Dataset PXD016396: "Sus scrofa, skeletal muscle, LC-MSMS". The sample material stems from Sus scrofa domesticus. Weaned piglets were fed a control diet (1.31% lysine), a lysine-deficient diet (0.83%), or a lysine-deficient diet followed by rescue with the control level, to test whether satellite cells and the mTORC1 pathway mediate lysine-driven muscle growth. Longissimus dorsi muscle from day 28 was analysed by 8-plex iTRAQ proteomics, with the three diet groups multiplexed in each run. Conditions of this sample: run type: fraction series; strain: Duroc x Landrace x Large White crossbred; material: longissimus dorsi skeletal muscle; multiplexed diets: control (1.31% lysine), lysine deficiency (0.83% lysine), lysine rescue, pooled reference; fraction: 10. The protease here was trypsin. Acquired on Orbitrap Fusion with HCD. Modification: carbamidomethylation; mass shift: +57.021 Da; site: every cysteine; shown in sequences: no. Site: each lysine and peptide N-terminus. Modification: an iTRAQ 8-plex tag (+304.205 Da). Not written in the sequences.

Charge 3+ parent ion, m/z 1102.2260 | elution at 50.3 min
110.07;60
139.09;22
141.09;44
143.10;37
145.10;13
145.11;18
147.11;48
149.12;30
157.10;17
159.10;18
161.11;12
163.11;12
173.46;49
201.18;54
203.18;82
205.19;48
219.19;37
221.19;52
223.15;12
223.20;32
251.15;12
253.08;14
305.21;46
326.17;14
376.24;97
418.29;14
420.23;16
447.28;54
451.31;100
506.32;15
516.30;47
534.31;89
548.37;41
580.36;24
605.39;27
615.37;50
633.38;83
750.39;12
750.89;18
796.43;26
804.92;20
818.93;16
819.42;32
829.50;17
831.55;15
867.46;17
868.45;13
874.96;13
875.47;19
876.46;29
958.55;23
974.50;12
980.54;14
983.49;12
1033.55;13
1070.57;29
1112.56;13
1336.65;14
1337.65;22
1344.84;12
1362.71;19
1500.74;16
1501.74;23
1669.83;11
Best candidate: AASVPVEFQEHHLSEVQNMASEEK
Assignment confidence: almost certain
Also possible: nothing close
PTMs: only the fixed ones
Precursor mass error: -2.8 ppm
Bond coverage: 16 of 23
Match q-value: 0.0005
Measured neutral mass: 3303.656 Da
Residues the ladder does not order: P5-V6, F8-E10, S14-E15, V16-Q17, N18-M19, S21-E22
Peak identities:
ion	m/z
y1	451.31
y2	580.36
y4	796.43
y5	867.46
y7	1112.56
y20++	1336.65
b1	376.24
b2	447.28
b3	534.31
b4	633.38
b6	829.50
b7	958.55
b10	1362.71
b11++	750.39
b12++	818.93
b13++	875.47
b15++	983.49
b3-H2O	516.30
b4-H2O	615.37
b15-H2O++	974.50
a3	506.32
int(HL-CO)	223.15
int(HL)	251.15
H immonium	110.07
b11++ isotope	750.89
b12++ isotope	819.42